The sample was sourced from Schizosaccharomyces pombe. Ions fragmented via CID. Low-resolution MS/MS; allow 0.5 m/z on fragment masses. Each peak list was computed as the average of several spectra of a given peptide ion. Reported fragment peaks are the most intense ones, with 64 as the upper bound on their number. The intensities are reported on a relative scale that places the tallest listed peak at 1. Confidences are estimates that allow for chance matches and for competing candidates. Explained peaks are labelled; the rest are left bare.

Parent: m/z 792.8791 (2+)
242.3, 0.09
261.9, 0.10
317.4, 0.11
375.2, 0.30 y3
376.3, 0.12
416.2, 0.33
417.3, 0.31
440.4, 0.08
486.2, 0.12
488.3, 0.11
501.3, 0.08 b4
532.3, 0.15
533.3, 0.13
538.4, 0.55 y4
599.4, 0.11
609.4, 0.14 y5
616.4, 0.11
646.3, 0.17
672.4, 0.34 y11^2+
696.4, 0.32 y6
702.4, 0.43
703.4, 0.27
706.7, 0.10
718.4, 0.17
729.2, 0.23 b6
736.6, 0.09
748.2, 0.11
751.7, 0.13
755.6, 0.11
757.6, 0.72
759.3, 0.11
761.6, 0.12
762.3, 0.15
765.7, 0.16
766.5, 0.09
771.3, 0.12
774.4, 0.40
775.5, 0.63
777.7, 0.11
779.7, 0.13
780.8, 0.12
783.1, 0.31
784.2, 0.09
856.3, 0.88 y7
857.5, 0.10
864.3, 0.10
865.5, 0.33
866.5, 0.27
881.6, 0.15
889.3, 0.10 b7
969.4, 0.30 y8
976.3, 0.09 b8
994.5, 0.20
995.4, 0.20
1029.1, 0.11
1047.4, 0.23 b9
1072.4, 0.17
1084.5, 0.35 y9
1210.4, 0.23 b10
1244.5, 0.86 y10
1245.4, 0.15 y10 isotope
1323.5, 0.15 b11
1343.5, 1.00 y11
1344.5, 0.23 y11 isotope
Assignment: LQVC[Carbamidomethyl]DIC[Carbamidomethyl]SAYLSR
Match probability: 99%
Modifications: carbamidomethylation on C4 and carbamidomethylation on C7
Formula: C66H109N19O22S2
Backbone bonds with an ion: 10 of 12